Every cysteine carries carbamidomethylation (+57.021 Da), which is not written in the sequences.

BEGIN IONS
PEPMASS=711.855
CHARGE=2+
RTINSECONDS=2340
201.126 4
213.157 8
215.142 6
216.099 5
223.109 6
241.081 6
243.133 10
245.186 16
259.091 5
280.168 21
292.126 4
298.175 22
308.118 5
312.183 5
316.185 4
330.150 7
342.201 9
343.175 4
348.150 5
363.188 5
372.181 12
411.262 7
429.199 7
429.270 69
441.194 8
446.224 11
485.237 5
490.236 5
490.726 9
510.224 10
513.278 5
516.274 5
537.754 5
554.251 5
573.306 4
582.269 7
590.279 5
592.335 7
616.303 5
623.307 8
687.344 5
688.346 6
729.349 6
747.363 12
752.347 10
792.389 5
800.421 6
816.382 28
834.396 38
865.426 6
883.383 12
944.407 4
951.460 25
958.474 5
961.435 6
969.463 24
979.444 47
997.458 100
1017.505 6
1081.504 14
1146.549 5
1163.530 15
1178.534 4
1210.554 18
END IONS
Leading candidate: VLEESLEIM[Oxidation]SEK - strong, 90%
Chemical formula: C60H103N13O24S
Explained intensity: 15%
Bonds covered: 7 of 11
Annotated peaks: b2 = 213.16 | b3 = 342.20 | y3 = 363.19 | y4-CH4SO = 446.22 | y4 = 510.22 | y5 = 623.31 | y6-CH4SO = 688.35 | y6 = 752.35 | y7 = 865.43 | y9-CH4SO = 1017.51 | y9 = 1081.50 | y10-CH4SO = 1146.55 | y10 = 1210.55

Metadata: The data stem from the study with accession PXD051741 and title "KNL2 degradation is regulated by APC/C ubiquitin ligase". Derived from Arabidopsis thaliana. Sample details: extract: IgG bead affinity purification, in-gel tryptic digest. The peptides result from digestion with trypsin. Source instrument: maXis.